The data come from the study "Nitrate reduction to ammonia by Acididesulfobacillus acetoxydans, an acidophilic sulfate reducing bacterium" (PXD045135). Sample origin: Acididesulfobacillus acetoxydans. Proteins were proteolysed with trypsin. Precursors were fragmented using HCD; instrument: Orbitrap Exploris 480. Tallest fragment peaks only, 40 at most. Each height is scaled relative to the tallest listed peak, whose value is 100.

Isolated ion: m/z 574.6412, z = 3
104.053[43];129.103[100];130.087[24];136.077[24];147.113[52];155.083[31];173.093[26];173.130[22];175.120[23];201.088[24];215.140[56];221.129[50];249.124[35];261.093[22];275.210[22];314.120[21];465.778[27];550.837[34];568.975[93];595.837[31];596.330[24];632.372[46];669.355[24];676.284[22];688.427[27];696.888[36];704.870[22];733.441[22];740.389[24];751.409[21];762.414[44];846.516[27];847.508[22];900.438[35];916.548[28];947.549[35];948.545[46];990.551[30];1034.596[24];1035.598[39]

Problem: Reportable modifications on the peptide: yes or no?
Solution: Reportable modification: yes; oxidation on M5.

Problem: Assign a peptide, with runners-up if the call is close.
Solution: ELAAM[Oxidation]TVEQGKYPLR (prob. 99%)

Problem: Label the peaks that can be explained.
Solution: immonium M = 104.053 | immonium Y = 136.077 | y1 = 175.120 | a2 = 215.140 | y10++ = 595.837 | y11++ = 669.355 | y12++ = 704.870 | y6 = 733.441 | y13++ = 740.389 | y8 = 990.551

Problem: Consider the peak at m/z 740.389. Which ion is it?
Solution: Ion: y13++. m/z: 740.389. Corresponds to the last 13 residues (AAMTVEQGKYPLR), charge 2+.

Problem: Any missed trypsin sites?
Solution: The sequence shows 1: after K11.

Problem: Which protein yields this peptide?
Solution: Acyl-CoA dehydrogenase member 9, mitochondrial (DEACI_1578, A0A8S0VX65), residues 579 to 593.

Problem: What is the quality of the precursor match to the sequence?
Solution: The calculated m/z equals 574.6345; accordingly, the error equals +11.6 ppm.